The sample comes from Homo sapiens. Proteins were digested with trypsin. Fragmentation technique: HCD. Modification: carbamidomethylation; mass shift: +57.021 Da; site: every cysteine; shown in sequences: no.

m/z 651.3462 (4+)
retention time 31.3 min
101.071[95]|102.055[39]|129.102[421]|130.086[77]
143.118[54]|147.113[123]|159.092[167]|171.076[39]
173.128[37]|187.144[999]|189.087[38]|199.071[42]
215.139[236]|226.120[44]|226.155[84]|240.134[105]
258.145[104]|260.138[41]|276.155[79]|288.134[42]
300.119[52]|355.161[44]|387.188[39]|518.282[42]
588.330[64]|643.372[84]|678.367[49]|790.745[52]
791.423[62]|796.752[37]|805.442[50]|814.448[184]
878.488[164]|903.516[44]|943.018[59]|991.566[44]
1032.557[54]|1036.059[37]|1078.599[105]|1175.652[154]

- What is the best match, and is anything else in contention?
  TLESTWEKPQELKEKEKLEEK
Conf.: near certain, 99%
Alternative assignments: n/a

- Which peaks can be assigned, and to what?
  y1 147.113
y2 276.155
y4 518.282
y7 903.516
y8 1032.557
y13++ 814.448
y14++ 878.488
y15++ 943.018
y16++ 1036.059
y19+++ 796.752
b2 215.139
y1-H2O 129.102
y1-NH3 130.086
y2-H2O 258.145
y3-H2O 387.188
y13-H2O++ 805.442
a2 187.144
internal ST-H2O 171.076
internal ST 189.087
internal PQ 226.120
internal KP 226.155
internal TW-CO 260.138
internal TW 288.134
internal PQE 355.161
imm Q 101.071
imm E 102.055
imm W 159.092

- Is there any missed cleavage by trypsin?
  missed=3; after K13, K15 and K17.

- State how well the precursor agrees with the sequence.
  Theory gives m/z 651.3457; the error is then +0.7 ppm.

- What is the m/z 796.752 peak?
  The ion y19+++ accounts for m/z 796.752: the last 19 residues (ESTWEKPQELKEKEKLEEK), charge 3+.